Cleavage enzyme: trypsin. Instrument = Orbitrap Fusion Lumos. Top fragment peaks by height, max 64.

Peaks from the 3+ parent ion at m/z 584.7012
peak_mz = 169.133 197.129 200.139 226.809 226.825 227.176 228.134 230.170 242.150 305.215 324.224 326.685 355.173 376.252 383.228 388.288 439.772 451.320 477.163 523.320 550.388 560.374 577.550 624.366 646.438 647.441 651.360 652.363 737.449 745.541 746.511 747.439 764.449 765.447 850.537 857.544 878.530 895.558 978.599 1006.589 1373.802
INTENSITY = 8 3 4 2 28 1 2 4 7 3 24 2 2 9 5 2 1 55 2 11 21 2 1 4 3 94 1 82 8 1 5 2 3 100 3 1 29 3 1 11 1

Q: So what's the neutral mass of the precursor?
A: Computed: 1751.082 Da. Method: (m/z − 1.00728) × 3.

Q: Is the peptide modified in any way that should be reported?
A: Yes, it is modified: a TMTpro tag on the N-terminus and a TMTpro tag on K10.

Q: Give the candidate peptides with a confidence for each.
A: (+304.21)-AFELIQVPVK(+304.21) (0.99)

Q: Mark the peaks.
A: 765.447 [b4], 647.441 [y3], 652.363 [b3], 451.320 [y1], 878.530 [b5], 324.224 [y3++], 550.388 [y2], 523.320 [b2], 1006.589 [b6], 376.252 [b1], 169.133 [VP-CO internal], 737.449 [a4], 242.150 [IQ internal], 746.511 [y4], 624.366 [a3], 200.139 [QV-CO internal], 197.129 [VP internal], 305.215 [whole tag], 850.537 [a5], 228.134 [QV internal], 747.439 [b4-H2O], 978.599 [a6], 227.176 [LI internal], 857.544 [y5-NH3]